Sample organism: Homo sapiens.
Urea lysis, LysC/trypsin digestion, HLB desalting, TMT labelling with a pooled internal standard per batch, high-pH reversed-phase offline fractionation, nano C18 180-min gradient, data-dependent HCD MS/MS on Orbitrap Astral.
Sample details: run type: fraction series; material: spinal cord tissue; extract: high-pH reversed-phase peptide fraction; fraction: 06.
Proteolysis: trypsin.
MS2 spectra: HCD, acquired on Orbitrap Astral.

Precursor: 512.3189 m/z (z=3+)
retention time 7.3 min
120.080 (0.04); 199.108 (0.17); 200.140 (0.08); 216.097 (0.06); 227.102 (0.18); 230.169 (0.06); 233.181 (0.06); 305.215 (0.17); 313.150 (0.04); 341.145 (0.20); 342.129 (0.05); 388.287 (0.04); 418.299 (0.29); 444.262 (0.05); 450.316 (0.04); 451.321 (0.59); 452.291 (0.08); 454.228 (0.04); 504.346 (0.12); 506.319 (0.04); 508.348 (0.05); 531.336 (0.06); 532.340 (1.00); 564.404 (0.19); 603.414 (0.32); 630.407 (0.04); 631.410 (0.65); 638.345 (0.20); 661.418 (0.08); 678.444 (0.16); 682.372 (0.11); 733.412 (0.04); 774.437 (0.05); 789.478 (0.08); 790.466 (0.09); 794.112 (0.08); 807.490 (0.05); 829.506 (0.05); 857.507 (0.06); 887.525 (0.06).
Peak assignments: 451.321 y1 +K[TMTpro], 564.404 y2 +L, 678.444 y3 +N, 807.490 y4 +E, 418.299 b1 +[TMTpro]-L, 532.340 b2 +N, 631.410 b3 +V, 857.507 b5 +PE, 661.418 y3-NH3, 789.478 y4-H2O, 790.466 y4-NH3, 887.525 y5-NH3, 444.262 y5-NH3++, 504.346 a2, 603.414 a3, 829.506 a5, 506.319 precursor-H2O+++, 199.108 internal-PE-CO, 227.102 internal-PE, 341.145 internal-PEN, 454.228 internal-PENL, 305.215 whole tag
Candidates:
#1 [TMTpro]-LNVPENLK[TMTpro] (firm)
Modified residues: a TMTpro tag on the N-terminus and a TMTpro tag on K8; Precursor error: -1.8 ppm; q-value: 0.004; Source protein: Microtubule-associated protein 1B (MAP1B, P46821); Taxon: Homo sapiens; Order not fixed by the main ion series: none